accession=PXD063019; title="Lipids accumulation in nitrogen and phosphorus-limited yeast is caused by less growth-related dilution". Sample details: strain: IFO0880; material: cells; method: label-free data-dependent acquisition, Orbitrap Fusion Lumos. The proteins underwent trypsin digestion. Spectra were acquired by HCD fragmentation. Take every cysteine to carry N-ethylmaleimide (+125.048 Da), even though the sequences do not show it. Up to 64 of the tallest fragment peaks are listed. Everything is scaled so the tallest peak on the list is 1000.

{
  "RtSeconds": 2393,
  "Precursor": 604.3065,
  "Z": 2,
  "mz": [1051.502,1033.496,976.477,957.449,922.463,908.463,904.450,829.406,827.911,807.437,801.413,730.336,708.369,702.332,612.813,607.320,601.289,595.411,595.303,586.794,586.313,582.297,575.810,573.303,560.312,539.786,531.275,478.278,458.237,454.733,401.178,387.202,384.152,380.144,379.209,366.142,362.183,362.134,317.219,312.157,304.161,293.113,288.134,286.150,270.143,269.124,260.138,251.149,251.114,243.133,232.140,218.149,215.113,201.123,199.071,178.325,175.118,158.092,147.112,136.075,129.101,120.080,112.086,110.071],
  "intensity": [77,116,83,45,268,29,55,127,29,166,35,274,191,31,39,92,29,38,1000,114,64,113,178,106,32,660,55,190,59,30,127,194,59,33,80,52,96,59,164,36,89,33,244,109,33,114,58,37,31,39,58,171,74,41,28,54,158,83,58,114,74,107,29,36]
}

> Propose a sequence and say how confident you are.
ERDVTEVFGR
Confidence: very strong, 99%
Alternatives: none in contention

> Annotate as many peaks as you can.
imm R-17 at 112.09 | imm F at 120.08 | y1-17 at 158.09 | y1 at 175.12 | VT internal at 201.12 | y2-17 at 215.11 | y2 at 232.14 | b2-17 at 269.12 | b2 at 286.15 | y5^2 at 304.16 | y3-17 at 362.18 | y3 at 379.21 | b3-17 at 384.15 | b3 at 401.18 | y4 at 478.28 | y9-17^2 at 531.28 | y9^2 at 539.79 | a5 at 573.30 | prec-18^2 at 595.30 | b5 at 601.29 | y5 at 607.32 | y6 at 708.37 | b6 at 730.34 | a7 at 801.41 | y7 at 807.44 | b7 at 829.41 | y8-18 at 904.45 | y8 at 922.46 | b8 at 976.48 | b9 at 1033.50

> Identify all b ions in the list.
b2, b3, b5, b6, b7, b8 and b9.

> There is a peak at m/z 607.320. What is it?
It is y5 at m/z 607.320: the last 5 residues (EVFGR), charge 1+.

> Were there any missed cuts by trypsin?
The sequence shows 1: after R2.